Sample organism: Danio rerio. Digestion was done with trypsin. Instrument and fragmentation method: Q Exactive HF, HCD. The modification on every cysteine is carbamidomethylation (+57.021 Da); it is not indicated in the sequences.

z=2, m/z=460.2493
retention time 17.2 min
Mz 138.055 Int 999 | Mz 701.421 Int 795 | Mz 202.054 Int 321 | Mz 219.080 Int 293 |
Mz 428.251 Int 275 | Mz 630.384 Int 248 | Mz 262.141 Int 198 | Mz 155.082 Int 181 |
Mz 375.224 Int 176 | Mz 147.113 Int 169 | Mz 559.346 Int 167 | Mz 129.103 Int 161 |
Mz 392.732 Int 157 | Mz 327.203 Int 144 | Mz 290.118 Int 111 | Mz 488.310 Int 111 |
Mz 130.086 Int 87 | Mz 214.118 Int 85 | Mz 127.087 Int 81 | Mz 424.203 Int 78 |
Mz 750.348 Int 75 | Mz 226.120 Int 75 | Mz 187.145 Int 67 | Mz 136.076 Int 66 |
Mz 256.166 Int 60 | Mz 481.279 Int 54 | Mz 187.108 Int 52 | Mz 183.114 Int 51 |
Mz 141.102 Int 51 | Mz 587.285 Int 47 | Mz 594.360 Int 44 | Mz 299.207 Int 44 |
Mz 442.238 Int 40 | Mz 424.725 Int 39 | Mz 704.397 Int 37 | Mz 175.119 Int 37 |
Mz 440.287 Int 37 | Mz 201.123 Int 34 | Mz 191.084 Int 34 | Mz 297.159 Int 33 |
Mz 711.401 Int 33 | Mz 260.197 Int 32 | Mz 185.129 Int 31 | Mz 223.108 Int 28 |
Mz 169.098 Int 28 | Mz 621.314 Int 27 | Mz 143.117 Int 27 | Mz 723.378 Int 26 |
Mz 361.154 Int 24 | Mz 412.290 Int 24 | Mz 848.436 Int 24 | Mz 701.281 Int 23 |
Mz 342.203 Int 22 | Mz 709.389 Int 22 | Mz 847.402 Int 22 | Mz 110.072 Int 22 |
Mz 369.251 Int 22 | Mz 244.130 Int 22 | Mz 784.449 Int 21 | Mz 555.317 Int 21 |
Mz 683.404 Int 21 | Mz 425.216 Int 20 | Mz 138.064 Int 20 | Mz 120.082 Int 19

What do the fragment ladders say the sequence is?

Precursor: m/z 460.2493; charge: 2+; neutral mass: 918.484 Da.

Stepping through the y ions from the C-terminus, beginning from water plus a proton (19.018):
y1 147.113: +128.095 = K
y2 262.141: +115.028 = D
y3 375.224: +113.083 = L/I
y4 488.310: +113.086 = L/I
y5 559.346: +71.036 = A
y6 630.384: +71.038 = A
y7 701.421: +71.037 = A
Step from the last y ion to MH+: 218.07 = tentatively A + M(+15.99), or M + S, order unknown

Beginning at a proton (1.007), read the b ions from the N-terminus:
b2 219.080: +218.073 = tentatively A + M(+15.99), or M + S, order unknown
b3 290.118: +71.038 = A
b4 361.154: +71.036 = A

What the steps support is <gap 218.073>AAALLDK; they leave the rest open. I and L are not distinguished.

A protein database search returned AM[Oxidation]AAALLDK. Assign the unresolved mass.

Gap 218.073 -> AM[Oxidation] (218.073)
The peptide's calculated mass is 918.484 Da.

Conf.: 99%
Matched peaks: y1-H2O+ 129.103 | y1-NH3+ 130.086 | y1+ 147.113 | b2-CH4SO+ 155.082 | a2+ 191.084 | int. AAA 214.118 | b2+ 219.080 | b3-CH4SO+ 226.120 | y2-H2O+ 244.130 | int. AAL 256.166 | y2+ 262.141 | b3+ 290.118 | b4-CH4SO+ 297.159 | int. AAAL 327.203 | int. LLD 342.203 | b4+ 361.154 | int. AALL 369.251 | y3+ 375.224 | parent-CH4SO++ 428.251 | b6-CH4SO+ 481.279 | y4+ 488.310 | y5+ 559.346 | b7-CH4SO+ 594.360 | y6+ 630.384 | y7-H2O+ 683.404 | y7+ 701.421 | b8-CH4SO+ 709.389